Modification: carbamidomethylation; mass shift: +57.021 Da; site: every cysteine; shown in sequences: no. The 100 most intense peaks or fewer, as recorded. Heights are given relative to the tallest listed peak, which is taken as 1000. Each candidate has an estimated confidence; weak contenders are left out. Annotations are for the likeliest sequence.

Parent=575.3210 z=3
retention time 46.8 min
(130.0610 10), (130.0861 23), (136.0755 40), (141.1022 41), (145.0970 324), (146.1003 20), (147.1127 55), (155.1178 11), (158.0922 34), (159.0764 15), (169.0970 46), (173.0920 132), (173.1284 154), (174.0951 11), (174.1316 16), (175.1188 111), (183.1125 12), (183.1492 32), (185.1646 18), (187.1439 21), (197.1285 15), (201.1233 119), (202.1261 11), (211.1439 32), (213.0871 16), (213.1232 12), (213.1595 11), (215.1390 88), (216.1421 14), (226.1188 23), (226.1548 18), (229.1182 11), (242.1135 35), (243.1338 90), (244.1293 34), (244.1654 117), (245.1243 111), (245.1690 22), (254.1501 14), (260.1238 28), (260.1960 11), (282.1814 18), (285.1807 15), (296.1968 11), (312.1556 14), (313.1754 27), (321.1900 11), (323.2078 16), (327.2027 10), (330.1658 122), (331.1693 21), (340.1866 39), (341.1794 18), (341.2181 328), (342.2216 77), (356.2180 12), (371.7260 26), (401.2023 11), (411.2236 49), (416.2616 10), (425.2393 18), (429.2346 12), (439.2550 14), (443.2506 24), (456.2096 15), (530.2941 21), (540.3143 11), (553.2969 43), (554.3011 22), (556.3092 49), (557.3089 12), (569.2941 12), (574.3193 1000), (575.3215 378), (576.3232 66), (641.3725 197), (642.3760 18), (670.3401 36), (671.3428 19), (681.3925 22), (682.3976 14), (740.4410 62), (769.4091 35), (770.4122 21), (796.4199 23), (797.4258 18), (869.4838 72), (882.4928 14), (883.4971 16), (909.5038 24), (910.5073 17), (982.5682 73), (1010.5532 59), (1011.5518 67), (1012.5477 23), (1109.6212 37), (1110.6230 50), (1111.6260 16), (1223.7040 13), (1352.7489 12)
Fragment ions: [(147.1127, "y1 +K"), (244.1654, "y2 +P"), (341.2181, "y3 +P"), (553.2969, "y5 +PD"), (681.3925, "y6 +K"), (796.4199, "y7 +D"), (909.5038, "y8 +L"), (1010.5532, "y9 +T"), (1109.6212, "y10 +V"), (173.0920, "b2 +TA"), (260.1238, "b3 +S"), (130.0861, "y1-NH3"), (226.1548, "y2-H2O"), (323.2078, "y3-H2O"), (242.1135, "b3-H2O"), (145.0970, "a2"), (575.3215, "precursor 3+"), (312.1556, "int(SIE-H2O)"), (330.1658, "int(SIE)"), (341.1794, "int(DKP)"), (356.2180, "int(IEI)"), (401.2023, "int(ASIE)"), (429.2346, "int(VTLD)"), (443.2506, "int(SIEI)"), (456.2096, "int(DKPD)"), (146.1003, "a2 iso1"), (174.0951, "b2 iso1"), (245.1690, "y2 iso1"), (331.1693, "int(SIE) iso1"), (342.2216, "y3 iso1"), (554.3011, "y5 iso1"), (682.3976, "y6 iso1"), (797.4258, "y7 iso1"), (910.5073, "y8 iso1"), (1011.5518, "y9 iso1"), (1012.5477, "y9 iso2"), (1110.6230, "y10 iso1"), (1111.6260, "y10 iso2")]
Likeliest peptide: TASIEIVTLDKPDPPK
Reliability: 99%
Modifications: none
Formula: C77H130N18O26
Precursor mass error: +0.5 ppm
Share of listed intensity explained: 42%
Backbone bonds with an ion: 11 of 15
From protein: Titin (TTN, Q8WZ42)
Residues: 24239-24254
Protein's organism: Homo sapiens
Observed mass: 1722.941 Da
Residues whose order the peaks leave open: T1-A2, I4-I6, P12-D13

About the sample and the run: Derived from Homo sapiens. For digestion, trypsin was used. The spectra were recorded with HCD fragmentation.